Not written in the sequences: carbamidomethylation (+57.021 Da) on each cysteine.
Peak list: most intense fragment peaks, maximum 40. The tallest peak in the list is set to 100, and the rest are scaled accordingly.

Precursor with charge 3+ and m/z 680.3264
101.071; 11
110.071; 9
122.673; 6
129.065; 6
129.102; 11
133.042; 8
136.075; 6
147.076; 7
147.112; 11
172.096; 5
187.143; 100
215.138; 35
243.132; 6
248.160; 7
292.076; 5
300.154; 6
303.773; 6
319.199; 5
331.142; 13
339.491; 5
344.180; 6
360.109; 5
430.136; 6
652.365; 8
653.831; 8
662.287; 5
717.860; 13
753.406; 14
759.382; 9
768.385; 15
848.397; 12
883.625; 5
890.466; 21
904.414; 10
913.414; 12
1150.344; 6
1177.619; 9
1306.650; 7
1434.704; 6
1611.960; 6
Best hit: TIECTGAESSIHTGIYATK, 90%
Chemical formula: C86H139N23O32S; Theoretical neutral mass: 2037.9677 Da; Precursor mass error: -5.1 ppm; Bonds covered: 13 of 18; Protein match: Sorbitol dehydrogenase (LOC116290256, A0A6P8HKA1); Residues: 244-262; Order taken from the database: T1-I2, S9-I11, G14-Y16
Peak labels: {"internal GA-CO": 101.071, "imm. H": 110.071, "internal GA": 129.065, "y1-H2O": 129.102, "imm. C(cam)": 133.042, "imm. Y": 136.075, "y1": 147.112, "a2": 187.143, "b2": 215.138, "internal IE": 243.132, "y2": 248.160, "y3": 319.199, "b3": 344.180, "y6": 652.365, "y12²⁺": 653.831, "b6": 662.287, "y14²⁺": 717.860, "y7": 753.406, "y15-H2O²⁺": 759.382, "y15²⁺": 768.385, "y16²⁺": 848.397, "y8": 890.466, "y17-NH3²⁺": 904.414, "y11": 1177.619, "y12": 1306.650, "y14": 1434.704}

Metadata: In terms of species, the sample is from Actinia fragacea. Recorded for this sample: extract: SDT buffer protein extract, trypsin digest. The enzyme used for digestion was trypsin. Recorded on Q Exactive HF.